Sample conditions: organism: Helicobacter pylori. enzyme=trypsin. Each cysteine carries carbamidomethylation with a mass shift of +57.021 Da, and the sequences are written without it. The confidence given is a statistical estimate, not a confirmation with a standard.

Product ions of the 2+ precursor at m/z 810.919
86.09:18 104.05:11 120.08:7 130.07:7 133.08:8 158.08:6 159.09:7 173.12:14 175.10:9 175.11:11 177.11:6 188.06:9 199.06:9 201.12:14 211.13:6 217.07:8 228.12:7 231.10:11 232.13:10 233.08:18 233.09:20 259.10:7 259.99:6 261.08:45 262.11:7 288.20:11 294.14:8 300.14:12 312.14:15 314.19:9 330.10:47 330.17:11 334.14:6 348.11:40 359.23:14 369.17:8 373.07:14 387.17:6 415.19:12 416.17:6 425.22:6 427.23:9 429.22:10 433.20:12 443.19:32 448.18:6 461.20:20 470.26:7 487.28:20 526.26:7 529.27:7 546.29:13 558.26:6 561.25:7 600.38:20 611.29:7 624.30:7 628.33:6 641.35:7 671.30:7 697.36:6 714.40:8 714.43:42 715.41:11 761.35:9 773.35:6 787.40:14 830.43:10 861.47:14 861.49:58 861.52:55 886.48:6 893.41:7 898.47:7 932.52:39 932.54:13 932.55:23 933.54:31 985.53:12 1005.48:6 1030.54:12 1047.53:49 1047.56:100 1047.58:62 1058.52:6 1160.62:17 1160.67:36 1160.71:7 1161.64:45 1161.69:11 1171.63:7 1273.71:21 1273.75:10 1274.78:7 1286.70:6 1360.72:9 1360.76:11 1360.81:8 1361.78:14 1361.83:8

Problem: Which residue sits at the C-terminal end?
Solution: Arginine, R.

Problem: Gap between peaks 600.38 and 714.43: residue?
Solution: Between the peaks lies a gap of 114.05, matching asparagine (N), for which the residue mass is 114.04.

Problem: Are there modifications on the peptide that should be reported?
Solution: No modifications to list.

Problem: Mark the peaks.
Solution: 1047.56 [y9] | 861.49 [y7] | 714.43 [y6] | 600.38 [y5] | 86.09 [Imm-L/I] | 1360.76 [y12] | 330.17 [internal ESL] | 120.08 [Imm-F] | 671.30 [b6-H2O]

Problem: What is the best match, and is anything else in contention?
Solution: MESLLDAFNIQAIR
Chance of being right: 99%
Other possibilities: none in contention

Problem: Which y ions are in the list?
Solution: y5, y6, y7, y9 and y12.